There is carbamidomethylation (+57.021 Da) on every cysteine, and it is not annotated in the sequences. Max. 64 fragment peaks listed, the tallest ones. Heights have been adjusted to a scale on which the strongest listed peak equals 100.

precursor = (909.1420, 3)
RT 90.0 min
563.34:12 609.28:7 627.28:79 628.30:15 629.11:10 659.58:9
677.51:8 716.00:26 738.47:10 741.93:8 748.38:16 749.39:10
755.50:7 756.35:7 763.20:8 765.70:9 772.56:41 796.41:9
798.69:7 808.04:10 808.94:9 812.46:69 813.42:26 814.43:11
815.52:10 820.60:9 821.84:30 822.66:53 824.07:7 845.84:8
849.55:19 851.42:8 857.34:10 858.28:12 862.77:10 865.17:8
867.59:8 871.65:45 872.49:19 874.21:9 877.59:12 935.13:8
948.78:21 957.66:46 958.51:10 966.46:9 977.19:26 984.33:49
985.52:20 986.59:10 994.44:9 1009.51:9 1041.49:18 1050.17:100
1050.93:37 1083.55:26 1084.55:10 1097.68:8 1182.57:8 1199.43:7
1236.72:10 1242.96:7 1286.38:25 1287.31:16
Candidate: TAHLDEEVNK(+8)GDILVVATGQPEM(ox)VK(+8)
Confidence in the match: 0.99
Modifications: a heavy SILAC label on K10, oxidation on M23 and a heavy SILAC label on K25
Formula: C104[13C]12H193N27[15N]4O41S
Backbone bonds with an ion: 12 of 24
Organism: Homo sapiens
Observed mass: 2724.404 Da
Order taken from the database: T1-E7, V8-N9, K10-D12, A17-T18, P21-M23
Peak annotations: y5-H2O = 609.28 | y5 = 627.28 | y5 isotope = 628.30 | b12++ = 659.58 | b13++ = 716.00 | y6 = 755.50 | b14++ = 772.56 | b7 = 796.41 | y7 = 812.46 | y7 isotope = 813.42 | b15++ = 821.84 | b16++ = 871.65 | b18++ = 957.66 | y9-H2O = 966.46 | b19-H2O++ = 977.19 | y9 = 984.33 | y9 isotope = 985.52 | b9 = 1009.51 | b20++ = 1050.17 | y10 = 1083.55 | y10 isotope = 1084.55 | y11 = 1182.57 | b23++ = 1236.72 | b24++ = 1286.38

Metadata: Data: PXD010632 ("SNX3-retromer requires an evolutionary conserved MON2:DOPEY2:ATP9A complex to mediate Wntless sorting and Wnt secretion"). organism=Homo sapiens. The sample: strain: RPE-1; material: cell lysate; extract: GFP nanotrap immunoprecipitation; silac channels: GFP (light), GFP-SNX3 (medium), GFP-SNX12 (heavy). The protease used was trypsin. Which instrument and fragmentation? LTQ Orbitrap Velos and CID. Fragment masses are of low resolution, good to about 0.5 m/z.